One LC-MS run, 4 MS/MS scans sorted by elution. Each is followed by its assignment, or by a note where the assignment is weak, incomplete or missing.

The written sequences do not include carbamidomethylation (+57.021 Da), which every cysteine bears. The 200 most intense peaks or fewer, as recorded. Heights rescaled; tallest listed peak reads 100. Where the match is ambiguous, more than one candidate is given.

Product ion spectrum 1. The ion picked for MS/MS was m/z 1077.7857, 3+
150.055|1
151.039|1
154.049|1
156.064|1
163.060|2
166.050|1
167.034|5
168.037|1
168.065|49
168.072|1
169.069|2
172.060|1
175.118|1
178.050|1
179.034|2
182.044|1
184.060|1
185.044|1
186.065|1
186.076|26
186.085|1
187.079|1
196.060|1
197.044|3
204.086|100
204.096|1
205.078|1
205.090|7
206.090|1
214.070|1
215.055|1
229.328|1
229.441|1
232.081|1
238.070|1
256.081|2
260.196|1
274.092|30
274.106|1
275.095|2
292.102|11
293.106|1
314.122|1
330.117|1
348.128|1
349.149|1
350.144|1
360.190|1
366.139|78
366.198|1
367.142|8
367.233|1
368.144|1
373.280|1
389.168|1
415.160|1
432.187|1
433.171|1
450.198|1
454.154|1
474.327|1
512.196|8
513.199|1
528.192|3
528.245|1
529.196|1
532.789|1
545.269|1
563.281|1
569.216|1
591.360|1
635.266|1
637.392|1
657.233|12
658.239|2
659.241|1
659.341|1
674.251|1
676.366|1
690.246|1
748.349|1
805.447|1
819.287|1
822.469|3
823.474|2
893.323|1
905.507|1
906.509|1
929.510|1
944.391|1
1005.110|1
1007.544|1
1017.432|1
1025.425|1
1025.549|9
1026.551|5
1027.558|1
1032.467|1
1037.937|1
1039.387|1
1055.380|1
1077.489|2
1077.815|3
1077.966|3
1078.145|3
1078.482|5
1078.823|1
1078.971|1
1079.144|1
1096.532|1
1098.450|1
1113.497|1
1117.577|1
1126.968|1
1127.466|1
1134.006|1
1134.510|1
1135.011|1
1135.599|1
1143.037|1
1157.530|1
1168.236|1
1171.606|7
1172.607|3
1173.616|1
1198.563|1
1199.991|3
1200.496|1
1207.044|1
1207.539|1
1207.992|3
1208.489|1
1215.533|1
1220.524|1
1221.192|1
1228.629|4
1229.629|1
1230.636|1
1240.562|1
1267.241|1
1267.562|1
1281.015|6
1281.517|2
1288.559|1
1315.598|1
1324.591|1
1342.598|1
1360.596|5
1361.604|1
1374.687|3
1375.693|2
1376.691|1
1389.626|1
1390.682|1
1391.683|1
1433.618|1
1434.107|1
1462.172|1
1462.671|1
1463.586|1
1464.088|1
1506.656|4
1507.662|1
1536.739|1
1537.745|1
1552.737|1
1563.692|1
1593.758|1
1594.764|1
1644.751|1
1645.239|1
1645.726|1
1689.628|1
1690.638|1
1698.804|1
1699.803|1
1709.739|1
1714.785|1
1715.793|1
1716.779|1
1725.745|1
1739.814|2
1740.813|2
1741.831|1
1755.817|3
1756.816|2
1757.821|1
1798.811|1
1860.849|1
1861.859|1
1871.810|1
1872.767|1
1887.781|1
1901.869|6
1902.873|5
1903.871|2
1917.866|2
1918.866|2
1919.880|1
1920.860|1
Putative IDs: no confident match

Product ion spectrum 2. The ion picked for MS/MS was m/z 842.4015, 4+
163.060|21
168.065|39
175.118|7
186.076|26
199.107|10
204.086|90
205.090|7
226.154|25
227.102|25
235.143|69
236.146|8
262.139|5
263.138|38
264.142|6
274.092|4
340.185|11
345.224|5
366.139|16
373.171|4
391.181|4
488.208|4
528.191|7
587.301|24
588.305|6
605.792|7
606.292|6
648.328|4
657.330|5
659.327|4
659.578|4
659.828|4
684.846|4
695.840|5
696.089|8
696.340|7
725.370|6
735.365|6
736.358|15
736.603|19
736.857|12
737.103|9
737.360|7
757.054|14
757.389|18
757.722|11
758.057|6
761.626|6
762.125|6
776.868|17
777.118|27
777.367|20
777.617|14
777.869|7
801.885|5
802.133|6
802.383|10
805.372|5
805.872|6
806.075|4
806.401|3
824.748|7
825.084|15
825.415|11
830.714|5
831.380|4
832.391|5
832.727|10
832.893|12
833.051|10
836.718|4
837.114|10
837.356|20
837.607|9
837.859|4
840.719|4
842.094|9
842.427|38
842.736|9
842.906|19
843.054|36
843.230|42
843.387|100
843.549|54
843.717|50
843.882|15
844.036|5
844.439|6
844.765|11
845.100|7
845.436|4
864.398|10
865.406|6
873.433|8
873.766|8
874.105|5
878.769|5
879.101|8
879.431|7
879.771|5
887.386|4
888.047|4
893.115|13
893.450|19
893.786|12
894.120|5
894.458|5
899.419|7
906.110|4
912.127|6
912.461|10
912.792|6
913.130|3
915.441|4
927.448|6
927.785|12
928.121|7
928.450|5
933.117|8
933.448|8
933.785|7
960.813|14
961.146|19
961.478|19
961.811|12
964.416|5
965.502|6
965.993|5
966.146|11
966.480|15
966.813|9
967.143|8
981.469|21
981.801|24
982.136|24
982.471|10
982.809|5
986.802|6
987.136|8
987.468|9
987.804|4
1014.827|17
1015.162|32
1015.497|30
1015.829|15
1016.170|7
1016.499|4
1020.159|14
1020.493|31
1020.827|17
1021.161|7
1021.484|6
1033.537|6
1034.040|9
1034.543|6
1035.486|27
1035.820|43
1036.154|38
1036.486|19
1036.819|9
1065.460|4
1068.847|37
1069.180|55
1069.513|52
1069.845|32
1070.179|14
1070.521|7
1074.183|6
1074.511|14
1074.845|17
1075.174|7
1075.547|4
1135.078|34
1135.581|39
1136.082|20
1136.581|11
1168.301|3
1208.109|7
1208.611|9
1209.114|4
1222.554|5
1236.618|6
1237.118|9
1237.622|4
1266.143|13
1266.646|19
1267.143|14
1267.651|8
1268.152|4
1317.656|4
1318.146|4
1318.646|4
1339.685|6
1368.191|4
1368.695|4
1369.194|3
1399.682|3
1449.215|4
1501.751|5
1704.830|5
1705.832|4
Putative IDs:
  VYPELPKPSISSN[+1038.3751]NSKPVEDK [0.90]
Formula: C143H232N28O64 | Cleavages seen: 6 of 20 | Order not fixed by the main ion series: V1-Y2, P3-K7, P8-S9, I10-K16, P17-V18, D20-K21
Labelled peaks: 168.065: HexNAc-2H2O oxonium | 186.076: HexNAc-H2O oxonium | 204.086: HexNAc oxonium | 205.090: HexNAc oxonium M+1 | 235.143: a2+ | 236.146: a2+ M+1 | 262.139: y2+ | 263.138: b2+ | 264.142: b2+ M+1 | 340.185: int. PEL | 366.139: HexHexNAc oxonium | 373.171: y3-H2O+ | 391.181: y3+ | 528.191: Hex2HexNAc oxonium | 587.301: y5+ | 588.305: y5+ M+1 | 659.327: y12++ | 659.828: y12++ M+1 | 844.439: Y1+++ | 893.115: Y1+Fuc+++ | 893.450: Y1+Fuc+++ M+1 | 893.786: Y1+Fuc+++ M+2 | 894.120: Y1+Fuc+++ M+3 | 912.127: Y2+++ | 912.461: Y2+++ M+1 | 912.792: Y2+++ M+2 | 913.130: Y2+++ M+3 | 960.813: Y2+Fuc+++ | 961.146: Y2+Fuc+++ M+1 | 961.478: Y2+Fuc+++ M+2 | 961.811: Y2+Fuc+++ M+3 | 966.146: Y3+++ | 966.480: Y3+++ M+1 | 966.813: Y3+++ M+2 | 967.143: Y3+++ M+3 | 1020.159: Y4+++ | 1020.493: Y4+++ M+1 | 1020.827: Y4+++ M+2 | 1021.161: Y4+++ M+3 | 1033.537: y19++ | 1034.040: b19++ | 1034.543: b19++ M+1 | 1074.183: Y5+++ | 1074.511: Y5+++ M+1 | 1074.845: Y5+++ M+2 | 1075.174: Y5+++ M+3 | 1266.143: Y1++ | 1266.646: Y1++ M+1 | 1267.143: Y1++ M+2 | 1267.651: Y1++ M+3 | 1317.656: y12+ | 1501.751: y14+

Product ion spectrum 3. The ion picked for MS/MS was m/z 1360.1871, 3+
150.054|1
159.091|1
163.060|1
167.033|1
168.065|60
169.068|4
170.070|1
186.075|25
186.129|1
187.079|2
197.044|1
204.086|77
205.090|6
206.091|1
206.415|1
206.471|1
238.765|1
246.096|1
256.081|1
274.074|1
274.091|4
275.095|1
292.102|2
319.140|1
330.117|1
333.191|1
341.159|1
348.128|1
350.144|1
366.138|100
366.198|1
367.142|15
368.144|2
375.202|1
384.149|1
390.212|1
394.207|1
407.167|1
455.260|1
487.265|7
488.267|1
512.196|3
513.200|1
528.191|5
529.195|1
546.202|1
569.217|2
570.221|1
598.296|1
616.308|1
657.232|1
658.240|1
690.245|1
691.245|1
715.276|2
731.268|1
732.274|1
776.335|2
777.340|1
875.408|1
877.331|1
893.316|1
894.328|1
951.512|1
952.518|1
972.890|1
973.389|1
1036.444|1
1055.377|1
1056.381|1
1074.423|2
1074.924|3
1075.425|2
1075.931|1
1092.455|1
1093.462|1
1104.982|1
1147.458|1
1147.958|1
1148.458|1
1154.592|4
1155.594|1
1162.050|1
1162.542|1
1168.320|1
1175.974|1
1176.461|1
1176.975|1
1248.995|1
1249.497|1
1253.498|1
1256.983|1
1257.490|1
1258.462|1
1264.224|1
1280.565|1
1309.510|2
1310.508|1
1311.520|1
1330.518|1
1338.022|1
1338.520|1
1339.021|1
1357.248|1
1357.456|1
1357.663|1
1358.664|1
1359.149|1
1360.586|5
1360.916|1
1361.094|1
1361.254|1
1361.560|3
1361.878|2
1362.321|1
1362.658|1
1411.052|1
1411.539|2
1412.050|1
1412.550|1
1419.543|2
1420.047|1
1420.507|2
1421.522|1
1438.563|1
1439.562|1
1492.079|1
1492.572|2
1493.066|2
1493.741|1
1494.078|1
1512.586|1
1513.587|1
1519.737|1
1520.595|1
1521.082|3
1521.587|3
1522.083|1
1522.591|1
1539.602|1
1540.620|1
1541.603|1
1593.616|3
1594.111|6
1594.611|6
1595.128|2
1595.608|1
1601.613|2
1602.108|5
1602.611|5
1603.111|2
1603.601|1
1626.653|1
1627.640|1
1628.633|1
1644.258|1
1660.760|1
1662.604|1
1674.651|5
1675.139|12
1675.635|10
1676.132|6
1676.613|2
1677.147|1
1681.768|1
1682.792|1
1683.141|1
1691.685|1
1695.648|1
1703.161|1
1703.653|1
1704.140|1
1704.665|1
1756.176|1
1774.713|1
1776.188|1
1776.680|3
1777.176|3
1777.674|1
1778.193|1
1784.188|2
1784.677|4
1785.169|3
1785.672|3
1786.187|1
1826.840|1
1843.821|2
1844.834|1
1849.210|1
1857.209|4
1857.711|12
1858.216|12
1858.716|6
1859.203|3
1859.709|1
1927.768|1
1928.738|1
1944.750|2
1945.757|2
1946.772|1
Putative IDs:
  GNFSTEGCGCVCEPGWK with an N-glycan of about 2134 Da, composition not settled [0.90]
Labelled peaks: 168.065: HexNAc-2H2O oxonium | 169.068: HexNAc-2H2O oxonium M+1 | 170.070: HexNAc-2H2O oxonium M+2 | 186.075: HexNAc-H2O oxonium | 187.079: HexNAc-H2O oxonium M+1 | 204.086: HexNAc oxonium | 205.090: HexNAc oxonium M+1 | 206.091: HexNAc oxonium M+2 | 341.159: int. PGW | 366.138: HexHexNAc oxonium | 367.142: HexHexNAc oxonium M+1 | 368.144: HexHexNAc oxonium M+2 | 487.265: y4+ | 488.267: y4+ M+1 | 512.196: HexHexNAcFuc oxonium | 513.200: HexHexNAcFuc oxonium M+1 | 528.191: Hex2HexNAc oxonium | 529.195: Hex2HexNAc oxonium M+1 | 776.335: y6+ | 777.340: y6+ M+1 | 893.316: b9-NH3+ | 1074.423: Y1++ | 1074.924: Y1++ M+1 | 1075.425: Y1++ M+2 | 1075.931: Y1++ M+3 | 1092.455: y9+ | 1093.462: y9+ M+1 | 1309.510: y11+ | 1310.508: y11+ M+1 | 1311.520: y11+ M+2 | 1944.750: Y0+ | 1945.757: Y0+ M+1 | 1946.772: Y0+ M+2

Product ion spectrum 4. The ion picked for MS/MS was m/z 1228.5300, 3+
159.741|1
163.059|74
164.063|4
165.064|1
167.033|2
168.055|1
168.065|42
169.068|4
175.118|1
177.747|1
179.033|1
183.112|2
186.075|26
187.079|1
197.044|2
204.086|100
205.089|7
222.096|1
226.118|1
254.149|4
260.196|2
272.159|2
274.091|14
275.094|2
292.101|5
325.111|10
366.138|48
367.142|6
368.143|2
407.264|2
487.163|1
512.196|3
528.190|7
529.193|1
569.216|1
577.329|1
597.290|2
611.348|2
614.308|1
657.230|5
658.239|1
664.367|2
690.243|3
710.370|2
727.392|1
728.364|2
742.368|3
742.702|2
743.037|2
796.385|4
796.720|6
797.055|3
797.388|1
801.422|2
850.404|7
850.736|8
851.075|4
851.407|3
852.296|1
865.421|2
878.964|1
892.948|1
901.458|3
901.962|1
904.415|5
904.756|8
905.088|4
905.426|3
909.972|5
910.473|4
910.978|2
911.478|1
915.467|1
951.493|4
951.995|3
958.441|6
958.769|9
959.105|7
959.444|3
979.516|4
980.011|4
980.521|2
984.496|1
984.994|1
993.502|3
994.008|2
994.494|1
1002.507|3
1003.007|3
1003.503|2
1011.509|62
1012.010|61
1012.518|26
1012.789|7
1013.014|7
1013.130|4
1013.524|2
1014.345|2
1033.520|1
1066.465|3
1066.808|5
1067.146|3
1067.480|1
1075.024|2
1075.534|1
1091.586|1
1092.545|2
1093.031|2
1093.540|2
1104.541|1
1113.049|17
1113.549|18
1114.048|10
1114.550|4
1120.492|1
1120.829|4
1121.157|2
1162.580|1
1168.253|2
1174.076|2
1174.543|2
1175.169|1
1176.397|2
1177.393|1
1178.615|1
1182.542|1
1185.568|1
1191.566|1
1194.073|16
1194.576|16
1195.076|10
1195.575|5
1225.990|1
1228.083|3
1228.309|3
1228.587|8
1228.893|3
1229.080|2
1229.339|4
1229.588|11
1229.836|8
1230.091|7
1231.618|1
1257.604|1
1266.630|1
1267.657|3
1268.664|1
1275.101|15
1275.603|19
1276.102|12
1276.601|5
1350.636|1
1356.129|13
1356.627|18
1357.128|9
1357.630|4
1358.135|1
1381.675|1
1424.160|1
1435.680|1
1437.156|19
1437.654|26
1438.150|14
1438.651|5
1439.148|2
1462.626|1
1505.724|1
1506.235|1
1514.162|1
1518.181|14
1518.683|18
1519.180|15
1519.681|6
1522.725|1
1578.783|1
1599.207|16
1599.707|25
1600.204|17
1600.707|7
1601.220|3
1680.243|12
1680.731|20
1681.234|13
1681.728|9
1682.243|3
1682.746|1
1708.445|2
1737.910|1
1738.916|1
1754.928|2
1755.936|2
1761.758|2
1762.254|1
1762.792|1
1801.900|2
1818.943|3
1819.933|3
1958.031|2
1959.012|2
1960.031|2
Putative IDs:
  LSALDNLLNHSSM[+15.9949]FLK, glycosylated (about 1865 Da of glycan, composition uncertain) [0.90]
Labelled peaks: 168.065: HexNAc-2H2O oxonium | 169.068: HexNAc-2H2O oxonium M+1 | 183.112: b2-H2O+ | 186.075: HexNAc-H2O oxonium | 187.079: HexNAc-H2O oxonium M+1 | 204.086: HexNAc oxonium | 205.089: HexNAc oxonium M+1 | 254.149: b3-H2O+ | 260.196: y2+ | 272.159: b3+ | 366.138: HexHexNAc oxonium | 367.142: HexHexNAc oxonium M+1 | 368.143: HexHexNAc oxonium M+2 | 407.264: y3+ | 528.190: Hex2HexNAc oxonium | 529.193: Hex2HexNAc oxonium M+1 | 577.329: y5-CH4SO+ | 597.290: b6-NH3+ | 614.308: b6+ | 664.367: y6-CH4SO+ | 710.370: b7-NH3+ | 727.392: b7+ | 728.364: y6+ | 742.368: Y2+++ | 742.702: Y2+++ M+1 | 743.037: Y2+++ M+2 | 796.385: Y3+++ | 796.720: Y3+++ M+1 | 797.055: Y3+++ M+2 | 797.388: Y3+++ M+3 | 801.422: y7-CH4SO+ | 850.404: Y4+++ | 850.736: Y4+++ M+1 | 851.075: Y4+++ M+2 | 851.407: Y4+++ M+3 | 865.421: y7+ | 904.415: Y5+++ | 904.756: Y5+++ M+1 | 905.088: Y5+++ M+2 | 905.426: Y5+++ M+3 | 909.972: Y0++ | 910.473: Y0++ M+1 | 910.978: Y0++ M+2 | 911.478: Y0++ M+3 | 915.467: y8-CH4SO+ | 1011.509: Y1++ | 1012.010: Y1++ M+1 | 1012.518: Y1++ M+2 | 1013.014: Y1++ M+3 | 1091.586: b10+ | 1092.545: y9+ | 1093.540: y9+ M+1 | 1113.049: Y2++ | 1113.549: Y2++ M+1 | 1114.048: Y2++ M+2 | 1114.550: Y2++ M+3 | 1178.615: b11+ | 1194.073: Y3++ | 1194.576: Y3++ M+1 | 1195.076: Y3++ M+2 | 1195.575: Y3++ M+3 | 1275.101: Y4++ | 1275.603: Y4++ M+1 | 1276.102: Y4++ M+2 | 1276.601: Y4++ M+3 | 1356.129: Y5++ | 1356.627: Y5++ M+1 | 1357.128: Y5++ M+2 | 1357.630: Y5++ M+3 | 1818.943: Y0+ | 1819.933: Y0+ M+1

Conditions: Digested with trypsin. The technique used to fragment the peptides was HCD.